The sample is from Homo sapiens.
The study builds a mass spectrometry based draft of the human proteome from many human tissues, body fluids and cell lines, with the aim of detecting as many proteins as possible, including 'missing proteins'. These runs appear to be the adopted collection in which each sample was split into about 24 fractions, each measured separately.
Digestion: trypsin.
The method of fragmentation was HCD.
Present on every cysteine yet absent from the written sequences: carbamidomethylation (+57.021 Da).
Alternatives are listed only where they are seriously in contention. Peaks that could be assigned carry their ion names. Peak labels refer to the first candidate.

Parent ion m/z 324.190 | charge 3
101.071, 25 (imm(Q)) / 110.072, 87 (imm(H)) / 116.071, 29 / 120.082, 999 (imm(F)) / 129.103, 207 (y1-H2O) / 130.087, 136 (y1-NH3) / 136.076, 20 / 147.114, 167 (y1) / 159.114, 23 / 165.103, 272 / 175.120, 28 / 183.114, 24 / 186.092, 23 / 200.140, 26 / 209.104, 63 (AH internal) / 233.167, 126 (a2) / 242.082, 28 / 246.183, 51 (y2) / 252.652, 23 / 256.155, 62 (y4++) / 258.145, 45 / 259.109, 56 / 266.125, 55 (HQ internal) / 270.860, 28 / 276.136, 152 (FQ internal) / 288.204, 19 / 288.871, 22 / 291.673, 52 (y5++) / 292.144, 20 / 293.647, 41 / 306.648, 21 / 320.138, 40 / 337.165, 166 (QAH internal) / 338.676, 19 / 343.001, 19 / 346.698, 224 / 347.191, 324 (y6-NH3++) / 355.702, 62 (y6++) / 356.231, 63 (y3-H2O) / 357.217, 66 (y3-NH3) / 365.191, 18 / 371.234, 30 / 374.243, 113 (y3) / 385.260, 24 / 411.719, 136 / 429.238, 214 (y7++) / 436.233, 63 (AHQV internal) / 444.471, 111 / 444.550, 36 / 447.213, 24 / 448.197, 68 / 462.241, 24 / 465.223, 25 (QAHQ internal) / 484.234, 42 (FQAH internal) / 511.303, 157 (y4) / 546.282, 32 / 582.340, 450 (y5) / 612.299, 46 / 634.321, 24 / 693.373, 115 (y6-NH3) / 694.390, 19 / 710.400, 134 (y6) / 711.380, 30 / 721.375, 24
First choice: LFQAHQVK
ID confidence: very high, 99%
Modified residues: none; Chemical formula: C45H71N13O11; Theoretical neutral mass: 969.5396 Da; Share of listed intensity explained: 71%; From protein: MRN complex-interacting protein (MRNIP, Q6NTE8); Residues whose order the peaks leave open: none